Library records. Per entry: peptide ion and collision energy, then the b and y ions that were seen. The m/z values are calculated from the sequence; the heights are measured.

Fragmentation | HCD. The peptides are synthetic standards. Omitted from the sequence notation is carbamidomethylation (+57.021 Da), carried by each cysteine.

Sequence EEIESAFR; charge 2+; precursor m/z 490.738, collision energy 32
175.119(16%) y1;
259.092(23%) b2;
322.187(13%) y2;
361.695(1%) y6++;
372.177(2%) b3;
393.224(16%) y3;
480.257(89%) y4;
609.299(100%) y5;
722.383(54%) y6;
851.426(5%) y7

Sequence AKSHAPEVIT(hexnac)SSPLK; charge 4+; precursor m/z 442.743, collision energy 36
147.113(27%) y1;
200.139(5%) b2;
248.137(1%) b5++;
260.197(12%) y2;
287.171(1%) b3;
296.664(4%) b6++;
357.250(100%) y3;
361.185(22%) b7++;
410.719(19%) b8++;
424.230(16%) b4;
444.282(27%) y4;
467.261(12%) b9++;
495.267(34%) b5;
531.314(44%) y5;
721.363(41%) b7;
820.431(43%) b8;
933.515(4%) b9

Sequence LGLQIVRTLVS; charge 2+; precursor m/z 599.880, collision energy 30
106.050(8%) y1;
171.113(20%) b2;
205.118(32%) y2;
284.197(24%) b3;
390.758(16%) b7++;
412.255(43%) b4;
441.282(65%) b8++;
458.285(4%) y8++;
497.824(21%) b9++;
525.340(14%) b5;
547.358(4%) b10++;
575.351(35%) y5;
624.408(5%) b6;
674.420(84%) y6;
780.509(12%) b7;
787.504(100%) y7;
881.557(44%) b8;
915.562(73%) y8;
994.641(79%) b9;
1028.646(6%) y9;
1085.668(29%) y10;
1093.709(8%) b10

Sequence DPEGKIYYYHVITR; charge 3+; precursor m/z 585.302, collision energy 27
213.087(24%) b2;
276.167(12%) y2;
313.193(59%) y5++;
342.130(18%) b3;
389.251(53%) y3;
394.724(12%) y6++;
476.256(12%) y7++;
488.319(94%) y4;
527.246(12%) b5;
557.788(29%) y8++;
614.330(47%) y9++;
625.378(59%) y5;
633.793(41%) b10++;
678.377(18%) y10++;
683.327(18%) b11++;
706.888(100%) y11++;
771.409(47%) y12++;
788.441(24%) y6;
803.393(12%) b7;
951.505(18%) y7;
966.457(18%) b8;
1114.568(12%) y8;
1129.520(18%) b9